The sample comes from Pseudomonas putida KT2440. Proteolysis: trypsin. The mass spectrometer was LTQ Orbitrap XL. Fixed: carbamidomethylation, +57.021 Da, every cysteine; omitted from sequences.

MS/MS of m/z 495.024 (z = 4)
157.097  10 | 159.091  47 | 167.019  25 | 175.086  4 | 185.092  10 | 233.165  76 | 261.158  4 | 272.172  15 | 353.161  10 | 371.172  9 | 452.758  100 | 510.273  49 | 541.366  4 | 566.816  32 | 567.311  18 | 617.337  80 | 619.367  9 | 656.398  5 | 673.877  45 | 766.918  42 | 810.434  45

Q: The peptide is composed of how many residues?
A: It has 16 residues.

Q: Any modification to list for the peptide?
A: None to report.

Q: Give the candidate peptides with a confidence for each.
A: LFPSWLTLDERPHIPR (85%) or LFPSWLTLDERPHLPR (10%)
The sequence fits with Ile and with Leu.

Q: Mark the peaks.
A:
157.097 internal PS-CO
159.091 Imm-W
185.092 internal PS
233.165 a2
261.158 b2
272.172 y2
353.161 internal PSW-H2O
371.172 internal PSW
452.758 y7++
510.273 y8++
566.816 y9++
617.337 y10++
619.367 y5
673.877 y11++
766.918 y12++
810.434 y13++

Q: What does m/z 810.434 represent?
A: The ion at m/z 810.434 is y13++, corresponding to the last 13 residues (SWLTLDERPHIPR), charge 2+.